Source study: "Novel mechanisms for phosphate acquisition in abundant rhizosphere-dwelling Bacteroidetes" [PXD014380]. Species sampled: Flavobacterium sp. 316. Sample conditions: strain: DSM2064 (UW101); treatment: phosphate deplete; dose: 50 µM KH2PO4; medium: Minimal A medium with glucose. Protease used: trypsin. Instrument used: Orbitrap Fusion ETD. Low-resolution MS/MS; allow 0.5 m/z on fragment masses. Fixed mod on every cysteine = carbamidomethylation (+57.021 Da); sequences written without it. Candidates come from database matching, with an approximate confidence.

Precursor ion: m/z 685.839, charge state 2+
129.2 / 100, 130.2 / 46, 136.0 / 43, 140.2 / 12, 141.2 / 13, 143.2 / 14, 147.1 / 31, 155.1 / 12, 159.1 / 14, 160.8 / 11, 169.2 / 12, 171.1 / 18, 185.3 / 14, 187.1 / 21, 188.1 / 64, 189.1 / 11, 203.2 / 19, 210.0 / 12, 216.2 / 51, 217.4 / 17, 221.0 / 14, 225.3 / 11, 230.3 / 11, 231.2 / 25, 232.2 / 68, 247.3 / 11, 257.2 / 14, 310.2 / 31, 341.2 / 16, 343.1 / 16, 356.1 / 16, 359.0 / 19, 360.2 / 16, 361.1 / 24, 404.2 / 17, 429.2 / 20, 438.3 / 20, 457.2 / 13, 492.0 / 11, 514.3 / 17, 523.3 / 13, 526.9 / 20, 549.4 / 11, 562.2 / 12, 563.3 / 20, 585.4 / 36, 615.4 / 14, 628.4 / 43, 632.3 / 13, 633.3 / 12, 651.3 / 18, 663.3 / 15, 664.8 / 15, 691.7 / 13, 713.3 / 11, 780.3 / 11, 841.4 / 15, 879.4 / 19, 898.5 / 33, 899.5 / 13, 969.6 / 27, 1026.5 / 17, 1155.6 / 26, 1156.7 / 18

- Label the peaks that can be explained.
  129.2 -> y1-H2O, 188.1 -> a2, 216.2 -> b2, 136.0 -> imm(Y), 585.4 -> y5, 898.5 -> y8, 310.2 -> y2, 147.1 -> y1, 969.6 -> y9, 1155.6 -> y11, 1156.7 -> y11 isotope, 514.3 -> y4, 841.4 -> y7, 899.5 -> y8 isotope, 457.2 -> y3, 713.3 -> y6

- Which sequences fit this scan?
  NTGEAGKQAGFYK (99%)

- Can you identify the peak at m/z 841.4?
  At m/z 841.4: y7, corresponding to the last 7 residues (KQAGFYK), charge 1+.